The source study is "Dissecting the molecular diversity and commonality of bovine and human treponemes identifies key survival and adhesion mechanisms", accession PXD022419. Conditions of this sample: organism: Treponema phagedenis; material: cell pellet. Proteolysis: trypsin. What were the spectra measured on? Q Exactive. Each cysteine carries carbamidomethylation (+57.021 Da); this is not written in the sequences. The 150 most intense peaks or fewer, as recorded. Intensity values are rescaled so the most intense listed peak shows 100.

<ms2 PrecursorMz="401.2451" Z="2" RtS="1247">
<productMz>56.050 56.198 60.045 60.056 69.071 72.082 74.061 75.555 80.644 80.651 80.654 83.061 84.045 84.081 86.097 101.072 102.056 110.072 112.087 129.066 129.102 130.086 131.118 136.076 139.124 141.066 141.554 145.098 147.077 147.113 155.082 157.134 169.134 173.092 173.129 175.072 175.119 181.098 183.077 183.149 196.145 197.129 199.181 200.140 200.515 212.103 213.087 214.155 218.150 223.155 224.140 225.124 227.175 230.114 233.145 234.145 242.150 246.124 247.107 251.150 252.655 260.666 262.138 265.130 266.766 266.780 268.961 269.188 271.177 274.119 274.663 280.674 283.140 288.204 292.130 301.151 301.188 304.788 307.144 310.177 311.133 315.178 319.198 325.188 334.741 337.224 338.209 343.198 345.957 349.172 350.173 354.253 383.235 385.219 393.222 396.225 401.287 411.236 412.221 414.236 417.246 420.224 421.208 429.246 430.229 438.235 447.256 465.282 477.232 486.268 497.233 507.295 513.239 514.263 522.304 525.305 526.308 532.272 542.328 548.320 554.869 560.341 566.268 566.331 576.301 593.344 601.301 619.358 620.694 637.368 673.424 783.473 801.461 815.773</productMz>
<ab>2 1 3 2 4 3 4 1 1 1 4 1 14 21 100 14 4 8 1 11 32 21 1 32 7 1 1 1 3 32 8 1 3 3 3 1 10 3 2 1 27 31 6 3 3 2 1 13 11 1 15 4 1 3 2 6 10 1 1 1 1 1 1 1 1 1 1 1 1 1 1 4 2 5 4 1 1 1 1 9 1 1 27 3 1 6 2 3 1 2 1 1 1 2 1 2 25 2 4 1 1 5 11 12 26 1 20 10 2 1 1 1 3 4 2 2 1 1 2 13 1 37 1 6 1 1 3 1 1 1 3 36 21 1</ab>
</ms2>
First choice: QIIQTAK (confident, 99%)
Calculated monoisotopic mass: 800.4756 Da | Precursor error: +0.1 ppm | Bonds covered: 6 of 6 | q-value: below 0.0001 | Protein match: V-type ATP synthase subunit E (atpE, A0A0B7GQ60) | Residues: 48-54 | Neutral mass: 800.476 Da | Order not shown by the fragments: none
Explained peaks: 74.061 -> imm T; 84.045 -> imm Q-NH3; 84.081 -> imm K-NH3; 86.097 -> imm L/I; 101.072 -> a1; 129.102 -> y1-H2O; 130.086 -> y1-NH3; 145.098 -> int. TA-CO; 147.113 -> y1; 155.082 -> int. TA-H2O; 173.092 -> int. TA; 199.181 -> int. II-CO; 200.140 -> y2-H2O; 212.103 -> int. QT-H2O; 214.155 -> a2; 218.150 -> y2; 224.140 -> b2-H2O; 225.124 -> b2-NH3; 227.175 -> int. II; 230.114 -> int. QT; 242.150 -> b2; 280.674 -> y5 2+; 283.140 -> int. QTA-H2O; 301.151 -> int. QTA; 301.188 -> y3-H2O; 319.198 -> y3; 325.188 -> int. IQT-H2O; 337.224 -> b3-H2O; 338.209 -> b3-NH3; 343.198 -> int. IQT; 414.236 -> int. IQTA; 429.246 -> y4-H2O; 430.229 -> y4-NH3; 447.256 -> y4; 465.282 -> b4-H2O; 542.328 -> y5-H2O; 560.341 -> y5; 566.331 -> b5-H2O; 637.368 -> b6-H2O; 673.424 -> y6